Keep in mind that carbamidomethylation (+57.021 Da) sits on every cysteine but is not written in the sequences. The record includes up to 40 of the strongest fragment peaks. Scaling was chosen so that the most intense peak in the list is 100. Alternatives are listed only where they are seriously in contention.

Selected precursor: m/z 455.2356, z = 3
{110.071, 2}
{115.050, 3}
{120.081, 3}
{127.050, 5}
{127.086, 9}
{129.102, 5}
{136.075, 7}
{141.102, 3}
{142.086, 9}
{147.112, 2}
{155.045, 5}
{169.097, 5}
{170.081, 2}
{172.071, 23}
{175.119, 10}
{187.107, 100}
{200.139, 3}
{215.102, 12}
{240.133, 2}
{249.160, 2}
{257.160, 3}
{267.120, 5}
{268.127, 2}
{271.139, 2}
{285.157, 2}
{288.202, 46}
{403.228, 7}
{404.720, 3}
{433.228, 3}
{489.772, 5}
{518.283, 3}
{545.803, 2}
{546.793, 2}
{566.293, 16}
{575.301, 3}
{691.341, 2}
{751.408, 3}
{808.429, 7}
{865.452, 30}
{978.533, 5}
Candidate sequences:
- DVGNIGK[+114.0429]YDIR 99%
Theoretical neutral mass: 1362.6892 Da
Matched intensity: 78%
Order taken from the database: D1-V2
Annotation: 136.075 [Y immonium], 172.071 [internal-GN], 175.119 [y_1+], 187.107 [a_2+], 215.102 [b_2+], 271.139 [internal-VGN], 285.157 [internal-GNI], 288.202 [y_2+], 403.228 [y_3+], 404.720 [y_5++], 433.228 [y_6++], 489.772 [y_7++], 546.793 [y_8++], 566.293 [y_4+], 575.301 [y_9++], 808.429 [y_5+], 865.452 [y_6+], 978.533 [y_7+]

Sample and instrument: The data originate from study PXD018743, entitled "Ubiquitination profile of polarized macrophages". In terms of species, the sample is from Mus musculus. Sample conditions: material: macrophages; treatment: lipopolysaccharide; extract: K-ε-GG ubiquitin remnant peptide enrichment. Peptides were generated by digestion with trypsin. Spectra were recorded on Q Exactive using HCD fragmentation.